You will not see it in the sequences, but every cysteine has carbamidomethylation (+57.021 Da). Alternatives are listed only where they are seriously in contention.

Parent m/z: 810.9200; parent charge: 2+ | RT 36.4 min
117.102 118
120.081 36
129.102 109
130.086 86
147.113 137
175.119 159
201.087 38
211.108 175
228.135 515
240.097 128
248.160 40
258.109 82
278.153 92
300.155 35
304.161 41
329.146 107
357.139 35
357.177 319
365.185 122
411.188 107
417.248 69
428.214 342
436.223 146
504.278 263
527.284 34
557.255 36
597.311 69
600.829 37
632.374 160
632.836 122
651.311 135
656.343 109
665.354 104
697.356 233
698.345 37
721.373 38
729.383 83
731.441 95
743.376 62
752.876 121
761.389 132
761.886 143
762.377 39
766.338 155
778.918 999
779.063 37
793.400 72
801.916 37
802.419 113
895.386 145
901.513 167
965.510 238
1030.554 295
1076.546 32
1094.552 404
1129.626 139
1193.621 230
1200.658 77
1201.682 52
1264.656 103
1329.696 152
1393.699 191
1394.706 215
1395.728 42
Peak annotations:
y1+	175.119
int(EA)	201.087
b2-NH3+	211.108
b2+	228.135
int(QE-H2O)	240.097
int(QE)	258.109
int(EAV)	300.155
y2+	304.161
int(QEA)	329.146
b3+	357.177
b4-NH3+	411.188
y3+	417.248
b4+	428.214
y4+	504.278
b5+	527.284
y10++	597.311
y11-CH4SO++	600.829
y5+	632.374
y11++	632.836
y12-CH4SO++	665.354
y12++	697.356
y13-CH4SO++	729.383
y6+	731.441
y13-NH3++	752.876
y13++	761.389
y13++ 13C	761.886
precursor-CH4SO++	778.918
precursor-H2O++	801.916
y8-CH4SO+	901.513
y8+	965.510
y9-CH4SO+	1030.554
y9-H2O+	1076.546
y9+	1094.552
y10-CH4SO+	1129.626
y10+	1193.621
y11-CH4SO+	1200.658
y11+	1264.656
y12-CH4SO+	1329.696
y12+	1393.699
y12+ 13C	1394.706
Possible sequences:
1. VQEAVESM(+15.99)VKSLER: 99%
Monoisotopic mass: 1619.8189 Da
Precursor error: +4.1 ppm
Matched intensity: 78%
Backbone bonds with an ion: 12 of 13
Order not fixed by the main ion series: S7-M8

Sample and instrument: Organism(s): Homo sapiens. The digesting enzyme was trypsin. Fragmentation = HCD.